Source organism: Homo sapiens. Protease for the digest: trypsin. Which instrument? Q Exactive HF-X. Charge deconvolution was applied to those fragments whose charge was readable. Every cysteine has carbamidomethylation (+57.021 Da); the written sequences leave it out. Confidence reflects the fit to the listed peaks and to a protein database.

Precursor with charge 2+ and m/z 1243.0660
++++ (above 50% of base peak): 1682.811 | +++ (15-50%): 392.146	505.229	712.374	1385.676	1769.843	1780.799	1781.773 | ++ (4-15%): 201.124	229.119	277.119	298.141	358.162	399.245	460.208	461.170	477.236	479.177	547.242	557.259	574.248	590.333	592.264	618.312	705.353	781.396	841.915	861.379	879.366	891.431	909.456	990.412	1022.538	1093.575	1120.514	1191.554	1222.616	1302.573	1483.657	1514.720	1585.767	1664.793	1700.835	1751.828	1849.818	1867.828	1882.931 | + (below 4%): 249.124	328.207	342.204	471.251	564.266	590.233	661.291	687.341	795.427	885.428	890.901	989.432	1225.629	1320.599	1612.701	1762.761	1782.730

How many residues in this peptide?
21 amino acid residues.

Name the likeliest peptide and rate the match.
FEDLLSPAEYEALQS[Phospho]PSEAFR[Label:13C(6)]
How sure: near certain

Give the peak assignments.
- 201.12: int. LS
- 229.12: int. DL
- 249.12: a2
- 277.12: b2
- 298.14: int. PAE
- 328.21: y2
- 342.20: int. DLL
- 358.16: int. EDL
- 392.15: b3
- 399.25: y3
- 477.24: a4
- 505.23: b4
- 618.31: b5
- 687.34: b6-H2O
- 705.35: b6
- 712.37: y6
- 781.40: y7-H3PO4
- 841.92: y15-H3PO4++
- 879.37: y7
- 885.43: y16-H3PO4++
- 890.90: y15++
- 909.46: y8-H3PO4
- 989.43: y8-H2O
- 990.41: y8-NH3
- 1022.54: y9-H3PO4
- 1093.58: y10-H3PO4
- 1120.51: y9
- 1191.55: y10
- 1222.62: y11-H3PO4
- 1302.57: y11-H2O
- 1320.60: y11
- 1385.68: y12-H3PO4
- 1483.66: y12
- 1514.72: y13-H3PO4
- 1585.77: y14-H3PO4
- 1612.70: y13
- 1682.81: y15-H3PO4
- 1762.76: y15-H2O
- 1769.84: y16-H3PO4
- 1780.80: y15
- 1849.82: y16-H2O
- 1867.83: y16
- 1882.93: y17-H3PO4

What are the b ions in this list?
b2, b3, b4, b5 and b6.